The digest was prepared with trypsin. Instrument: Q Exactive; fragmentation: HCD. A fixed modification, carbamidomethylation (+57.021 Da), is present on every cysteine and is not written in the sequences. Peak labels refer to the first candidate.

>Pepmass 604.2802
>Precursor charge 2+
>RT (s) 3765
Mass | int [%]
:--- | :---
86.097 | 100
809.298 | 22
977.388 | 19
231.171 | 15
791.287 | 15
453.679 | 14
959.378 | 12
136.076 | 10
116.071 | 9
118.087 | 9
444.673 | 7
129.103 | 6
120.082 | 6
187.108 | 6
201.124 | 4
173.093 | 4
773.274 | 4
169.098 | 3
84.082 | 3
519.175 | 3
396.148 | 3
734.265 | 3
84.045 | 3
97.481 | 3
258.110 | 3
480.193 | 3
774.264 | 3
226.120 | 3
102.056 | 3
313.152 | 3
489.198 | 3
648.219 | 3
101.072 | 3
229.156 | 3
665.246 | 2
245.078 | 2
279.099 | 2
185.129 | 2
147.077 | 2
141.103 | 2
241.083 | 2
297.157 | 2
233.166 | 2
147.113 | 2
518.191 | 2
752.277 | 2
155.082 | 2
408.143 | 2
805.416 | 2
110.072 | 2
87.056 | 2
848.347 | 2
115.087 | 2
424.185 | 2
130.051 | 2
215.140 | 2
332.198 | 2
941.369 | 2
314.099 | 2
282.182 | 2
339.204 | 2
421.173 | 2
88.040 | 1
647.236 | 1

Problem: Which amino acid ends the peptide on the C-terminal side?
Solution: Valine [V].

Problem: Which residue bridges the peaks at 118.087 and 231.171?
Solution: A residue mass of 113.084, that of leucine or isoleucine (L/I), matches the observed gap of 113.084.

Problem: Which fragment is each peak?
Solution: imm(E-H2O) = 84.045 | imm(L/I) = 86.097 | imm(D) = 88.040 | a1 = 101.072 | imm(E) = 102.056 | y1 = 118.087 | imm(Y) = 136.076 | internal PA-CO = 141.103 | internal GP = 155.082 | internal PA = 169.098 | internal AI = 185.129 | internal GPA = 226.120 | y2 = 231.171 | b2-NH3 = 241.083 | internal DE = 245.078 | b2 = 258.110 | internal YD = 279.099 | internal PAI = 282.182 | internal SGPA = 313.152 | internal GPAI = 339.204 | internal EYD = 408.143 | b3 = 421.173 | b4-H2O = 518.191 | b4-NH3 = 519.175 | b5-H2O = 647.236 | b5-NH3 = 648.219 | b5 = 665.246 | b6-H2O = 734.265 | b6 = 752.277 | b7-H2O = 791.287 | b7 = 809.298 | b9-H2O = 959.378 | b9 = 977.388

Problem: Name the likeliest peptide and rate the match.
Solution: QEYDESGPAIV
Posterior probability: 0.99